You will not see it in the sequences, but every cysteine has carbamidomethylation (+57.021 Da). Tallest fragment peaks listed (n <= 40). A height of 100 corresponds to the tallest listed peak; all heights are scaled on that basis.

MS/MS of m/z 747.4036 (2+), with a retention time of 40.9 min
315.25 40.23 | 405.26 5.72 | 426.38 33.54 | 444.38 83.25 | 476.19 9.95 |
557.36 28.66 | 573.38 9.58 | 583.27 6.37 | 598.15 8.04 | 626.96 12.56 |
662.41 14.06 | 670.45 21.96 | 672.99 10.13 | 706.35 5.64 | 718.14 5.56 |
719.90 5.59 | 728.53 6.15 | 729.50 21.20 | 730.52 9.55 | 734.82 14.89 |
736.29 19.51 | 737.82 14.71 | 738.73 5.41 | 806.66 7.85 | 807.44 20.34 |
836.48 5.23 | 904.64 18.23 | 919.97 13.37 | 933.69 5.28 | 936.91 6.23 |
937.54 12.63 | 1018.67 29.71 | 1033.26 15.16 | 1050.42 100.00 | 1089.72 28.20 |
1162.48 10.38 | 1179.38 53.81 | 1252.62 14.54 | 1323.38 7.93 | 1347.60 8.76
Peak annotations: 315.25 y3 +PAK, 444.38 y4 +E, 557.36 y5 +I, 670.45 y6 +I, 904.64 y8 +YA, 1018.67 y9 +N, 1089.72 y10 +A, 1252.62 y11 +Y, 626.96 y11²⁺, 662.41 y12²⁺ +A, 405.26 b4, 476.19 b5 +A, 937.54 b9, 1050.42 b10 +I, 1179.38 b11 +E, 1347.60 b13 +PA, 573.38 b6-NH3, 736.29 b7-NH3, 806.66 b8-H2O, 807.44 b8-NH3, 1162.48 b11-NH3
Proposed sequence: GIAYANYAIIEPAK, 0.99
Precursor mass error: +0.0 ppm
Matched intensity: 73%
Backbone bonds with an ion: 10 of 13
Precursor neutral mass: 1492.793 Da

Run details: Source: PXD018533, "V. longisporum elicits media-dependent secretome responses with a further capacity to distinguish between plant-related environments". The analysed material came from Verticillium longisporum. The sample: strain: Vl43; material: culture supernatant (exoproteome); medium: simulated xylem medium; time: 4 days in test medium after 4 days pre-culture. Proteolytic enzyme: trypsin. Instrument = LTQ Orbitrap Velos; fragmentation = CID. Fragment masses are of low resolution, good to about 0.5 m/z.